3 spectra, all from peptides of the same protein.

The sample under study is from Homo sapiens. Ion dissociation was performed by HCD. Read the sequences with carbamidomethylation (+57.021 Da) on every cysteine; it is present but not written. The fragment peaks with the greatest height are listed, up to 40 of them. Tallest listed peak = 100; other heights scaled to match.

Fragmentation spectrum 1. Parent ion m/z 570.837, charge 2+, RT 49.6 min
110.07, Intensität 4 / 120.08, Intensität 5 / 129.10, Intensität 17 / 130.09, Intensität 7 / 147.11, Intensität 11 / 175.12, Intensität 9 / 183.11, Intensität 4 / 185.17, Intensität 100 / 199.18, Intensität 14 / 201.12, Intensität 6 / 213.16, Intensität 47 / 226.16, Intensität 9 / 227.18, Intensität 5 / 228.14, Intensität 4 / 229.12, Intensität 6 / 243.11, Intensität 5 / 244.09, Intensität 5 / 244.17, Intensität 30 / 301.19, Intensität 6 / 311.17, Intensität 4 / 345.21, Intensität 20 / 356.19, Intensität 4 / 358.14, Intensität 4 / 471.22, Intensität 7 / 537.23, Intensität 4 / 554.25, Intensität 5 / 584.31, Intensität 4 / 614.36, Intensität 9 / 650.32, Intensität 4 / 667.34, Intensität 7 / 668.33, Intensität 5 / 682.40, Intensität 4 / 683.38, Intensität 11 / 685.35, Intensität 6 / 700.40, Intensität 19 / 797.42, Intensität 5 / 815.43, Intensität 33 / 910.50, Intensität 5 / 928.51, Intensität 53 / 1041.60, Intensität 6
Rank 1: VLLDQNLTPK - 0.99
Labelled peaks: 129.10 (y1-H2O) | 130.09 (y1-NH3) | 147.11 (y1) | 185.17 (a2) | 199.18 (internal LL-CO) | 201.12 (internal LD-CO) | 213.16 (b2) | 226.16 (y2-H2O) | 227.18 (internal LL) | 228.14 (internal NL) | 229.12 (internal LD) | 243.11 (internal QN) | 244.09 (internal DQ) | 244.17 (y2) | 345.21 (y3) | 356.19 (internal QNL) | 358.14 (internal DQN) | 471.22 (internal LDQN) | 683.38 (b6) | 700.40 (y6) | 797.42 (y7-H2O) | 815.43 (y7) | 910.50 (y8-H2O) | 928.51 (y8) | 1041.60 (y9)

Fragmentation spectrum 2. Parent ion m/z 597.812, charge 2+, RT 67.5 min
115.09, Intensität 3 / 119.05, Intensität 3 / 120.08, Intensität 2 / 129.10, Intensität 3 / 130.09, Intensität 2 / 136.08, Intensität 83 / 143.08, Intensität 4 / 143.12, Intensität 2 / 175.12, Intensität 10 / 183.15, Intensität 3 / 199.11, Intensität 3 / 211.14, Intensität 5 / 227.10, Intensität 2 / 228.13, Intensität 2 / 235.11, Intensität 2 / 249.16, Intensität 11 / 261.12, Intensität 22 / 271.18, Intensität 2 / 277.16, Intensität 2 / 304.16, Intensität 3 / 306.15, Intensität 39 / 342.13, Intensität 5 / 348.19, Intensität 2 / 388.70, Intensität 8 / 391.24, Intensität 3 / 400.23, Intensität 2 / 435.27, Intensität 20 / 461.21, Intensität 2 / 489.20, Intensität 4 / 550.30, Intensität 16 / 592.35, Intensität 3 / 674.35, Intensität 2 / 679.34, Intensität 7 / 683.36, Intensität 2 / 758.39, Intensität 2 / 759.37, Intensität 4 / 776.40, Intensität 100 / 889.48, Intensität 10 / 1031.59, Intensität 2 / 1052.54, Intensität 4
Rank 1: AAYLPEDFIR - 0.99
Labelled peaks: 115.09 (a2) | 120.08 (immonium F) | 136.08 (immonium Y) | 143.08 (b2) | 175.12 (y1) | 183.15 (internal LP-CO) | 199.11 (internal PE-CO) | 211.14 (internal LP) | 227.10 (internal PE) | 235.11 (internal AY) | 249.16 (internal YL-CO) | 271.18 (y2-NH3) | 277.16 (internal YL) | 306.15 (b3) | 342.13 (internal PED) | 348.19 (internal AYL) | 388.70 (y6++) | 435.27 (y3) | 489.20 (internal PEDF) | 550.30 (y4) | 679.34 (y5) | 758.39 (y6-H2O) | 759.37 (y6-NH3) | 776.40 (y6) | 889.48 (y7) | 1052.54 (y8)

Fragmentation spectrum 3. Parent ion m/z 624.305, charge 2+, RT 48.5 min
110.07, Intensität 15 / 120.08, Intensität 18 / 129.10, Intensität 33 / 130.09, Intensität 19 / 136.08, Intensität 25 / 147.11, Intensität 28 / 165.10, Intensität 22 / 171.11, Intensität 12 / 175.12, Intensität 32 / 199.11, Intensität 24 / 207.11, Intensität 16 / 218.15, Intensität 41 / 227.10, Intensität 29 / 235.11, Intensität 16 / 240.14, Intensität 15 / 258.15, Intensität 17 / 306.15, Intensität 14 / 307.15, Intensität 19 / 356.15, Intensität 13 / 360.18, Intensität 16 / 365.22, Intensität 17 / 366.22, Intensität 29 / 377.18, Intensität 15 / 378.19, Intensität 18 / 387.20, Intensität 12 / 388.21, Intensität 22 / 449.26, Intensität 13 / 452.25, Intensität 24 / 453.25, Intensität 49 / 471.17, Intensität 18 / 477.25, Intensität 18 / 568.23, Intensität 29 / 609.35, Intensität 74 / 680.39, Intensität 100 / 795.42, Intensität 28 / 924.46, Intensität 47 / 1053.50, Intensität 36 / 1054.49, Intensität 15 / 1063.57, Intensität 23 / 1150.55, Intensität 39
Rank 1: PPEEDAPHSLR - 0.99
Labelled peaks: 110.07 (immonium H) | 175.12 (y1) | 306.15 (b3-H2O) | 356.15 (internal PEE) | 471.17 (internal PEED) | 568.23 (b5) | 609.35 (y5) | 680.39 (y6) | 795.42 (y7) | 924.46 (y8) | 1053.50 (y9) | 1150.55 (y10)

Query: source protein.
Interleukin-1 receptor-associated kinase-like 2 (IRAK2, O43187).

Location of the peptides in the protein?
PPEEDAPHSLR (156-166), VLLDQNLTPK (341-350), AAYLPEDFIR (379-388).

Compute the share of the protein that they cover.
Together they cover 31 out of 625 residues (5%).